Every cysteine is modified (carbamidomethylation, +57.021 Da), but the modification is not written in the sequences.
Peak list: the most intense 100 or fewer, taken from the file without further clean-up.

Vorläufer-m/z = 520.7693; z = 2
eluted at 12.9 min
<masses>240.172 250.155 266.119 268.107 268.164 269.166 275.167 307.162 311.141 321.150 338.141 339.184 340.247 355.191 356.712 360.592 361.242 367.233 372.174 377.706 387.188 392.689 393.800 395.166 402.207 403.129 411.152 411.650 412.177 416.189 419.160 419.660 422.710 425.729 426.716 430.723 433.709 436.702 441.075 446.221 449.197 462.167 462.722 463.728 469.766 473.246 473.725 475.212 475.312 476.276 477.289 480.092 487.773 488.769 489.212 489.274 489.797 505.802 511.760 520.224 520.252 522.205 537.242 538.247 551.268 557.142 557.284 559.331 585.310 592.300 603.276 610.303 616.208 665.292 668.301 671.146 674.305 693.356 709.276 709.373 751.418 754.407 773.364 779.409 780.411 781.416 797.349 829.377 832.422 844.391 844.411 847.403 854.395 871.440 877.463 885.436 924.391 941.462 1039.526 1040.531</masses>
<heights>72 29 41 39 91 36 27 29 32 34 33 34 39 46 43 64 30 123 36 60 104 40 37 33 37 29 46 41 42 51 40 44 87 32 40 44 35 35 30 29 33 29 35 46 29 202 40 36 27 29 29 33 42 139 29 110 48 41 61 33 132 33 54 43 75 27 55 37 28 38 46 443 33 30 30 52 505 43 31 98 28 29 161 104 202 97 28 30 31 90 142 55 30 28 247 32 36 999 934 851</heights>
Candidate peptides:
  VPAVHM(ox)NTR | confident
Molecular formula: C43H73N15O13S; Monoisotopic mass: 1039.5233 Da; Matched intensity: 56%; Organism: Caulobacter vibrioides; Residues whose order the peaks leave open: M6-T8
Assignments:
m/z 941.46: y8
m/z 1040.53: precursor
m/z 674.31: y5
m/z 610.30: y5-CH4SO
m/z 877.46: y8-CH4SO
m/z 473.25: y4-CH4SO
m/z 780.41: y7-CH4SO
m/z 773.36: y6
m/z 844.41: y7
m/z 488.77: precursor-CH4SO++
m/z 367.23: b4
m/z 489.27: precursor-CH4SO++ M+1
m/z 387.19: y6++
m/z 709.37: y6-CH4SO
m/z 781.42: y7-CH4SO M+1
m/z 268.16: b3
m/z 422.71: y7++
m/z 240.17: a3
m/z 511.76: precursor-H2O++
m/z 537.24: y4
m/z 355.19: y6-CH4SO++
m/z 269.17: b3 M+1
m/z 433.71: b8++
m/z 462.72: y8-NH3++
m/z 250.16: b3-H2O

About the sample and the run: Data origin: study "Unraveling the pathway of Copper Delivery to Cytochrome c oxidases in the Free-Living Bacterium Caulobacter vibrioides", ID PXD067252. Species: Caulobacter vibrioides NA1000. Sample details: strain: NA1000; material: whole cells. The sample was digested using trypsin. MS used: timsTOF Pro.